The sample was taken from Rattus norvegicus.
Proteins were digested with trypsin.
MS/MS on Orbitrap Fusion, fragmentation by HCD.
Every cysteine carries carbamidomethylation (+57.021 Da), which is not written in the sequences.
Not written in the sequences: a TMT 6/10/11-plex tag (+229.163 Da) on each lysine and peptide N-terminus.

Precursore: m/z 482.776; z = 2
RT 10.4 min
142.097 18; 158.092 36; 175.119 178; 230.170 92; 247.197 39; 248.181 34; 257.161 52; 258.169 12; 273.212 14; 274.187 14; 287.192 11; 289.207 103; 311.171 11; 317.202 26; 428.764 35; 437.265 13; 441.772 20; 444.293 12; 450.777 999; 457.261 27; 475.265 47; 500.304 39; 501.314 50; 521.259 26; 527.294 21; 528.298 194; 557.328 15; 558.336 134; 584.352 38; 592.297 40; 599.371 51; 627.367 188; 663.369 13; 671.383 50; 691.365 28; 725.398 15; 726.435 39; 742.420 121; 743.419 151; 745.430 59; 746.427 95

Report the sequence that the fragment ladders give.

The uncharged mass of the precursor at m/z 482.776 (2+) is 963.537 Da.

We read the y series from the C-terminus, starting from water plus a proton (19.018):
y1 175.119: +156.101 = R
y2 274.187: +99.068 = V
y4 444.293: +170.106 = a gap, perhaps A + V, or G + L/I
y5 501.314: +57.021 = G
MH+ exceeds the last y ion by 463.23, corresponding to a gap, perhaps M(+15.99) + S, after taking off the terminal +229.16

From the N-terminus, the b series, with one proton (1.007) as its origin:
b1 317.202: +316.195 = S with the terminal +229.16
b3 521.259: +204.057 = a gap, perhaps G + M(+15.99)
b4 592.297: +71.038 = A
b5 691.365: +99.068 = V
Delta (MH+ - H2O - last b): 255.17 = a gap, perhaps R + V

b 317.202 plus y 501.314 differs from the neutral mass plus two protons by 147.04 = M(+15.99)

The peptide comes out as SM(ox)GAVVR, calculated mass 963.537 Da.

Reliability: secure, 99%
Fragment assignments: precursor-CH4SO^2 (450.78), b4-CH4SO (528.30), b5-CH4SO (627.37), y1 (175.12), a1 (289.21), cleaved tag (230.17), y2-NH3 (257.16), y5 (501.31), b4 (592.30), b6-CH4SO (726.44), y6-CH4SO (584.35), y1-NH3 (158.09), b5 (691.37), b3-CH4SO (457.26), b1 (317.20), b3 (521.26), y2 (274.19), a5 (663.37), y4 (444.29)